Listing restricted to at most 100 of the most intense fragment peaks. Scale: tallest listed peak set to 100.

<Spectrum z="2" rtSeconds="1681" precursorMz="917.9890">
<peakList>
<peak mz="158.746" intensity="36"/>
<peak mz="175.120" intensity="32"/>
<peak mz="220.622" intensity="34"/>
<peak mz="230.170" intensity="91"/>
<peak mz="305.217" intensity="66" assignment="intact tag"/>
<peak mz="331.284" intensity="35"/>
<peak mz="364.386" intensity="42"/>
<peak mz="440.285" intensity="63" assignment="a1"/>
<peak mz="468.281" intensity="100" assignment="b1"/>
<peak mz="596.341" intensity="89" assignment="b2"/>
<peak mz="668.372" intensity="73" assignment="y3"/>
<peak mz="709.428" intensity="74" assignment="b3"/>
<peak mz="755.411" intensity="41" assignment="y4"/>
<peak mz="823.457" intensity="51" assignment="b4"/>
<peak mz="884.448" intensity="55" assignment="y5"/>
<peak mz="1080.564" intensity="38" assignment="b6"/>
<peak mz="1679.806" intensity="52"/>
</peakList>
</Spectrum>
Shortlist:
1. (tmtpro)-YQLNQESC(cam)GK(tmtpro) [near certain, 99%]
Modified residues: a TMTpro tag on the N-terminus, carbamidomethylation on C8 and a TMTpro tag on K10
Chemical formula: C66[13C]14H129N17[15N]4O25S
Mass error: +5.1 ppm
Bond coverage: 7 of 9
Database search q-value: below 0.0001
Organism: Mus musculus
Observed mass: 1833.963 Da

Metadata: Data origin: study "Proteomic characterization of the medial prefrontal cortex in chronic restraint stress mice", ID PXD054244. Organism: Mus musculus. Recorded for this sample: material: medial prefrontal cortex. Digestion of the proteins employed trypsin. Mass spectrometer used: Orbitrap Fusion Lumos.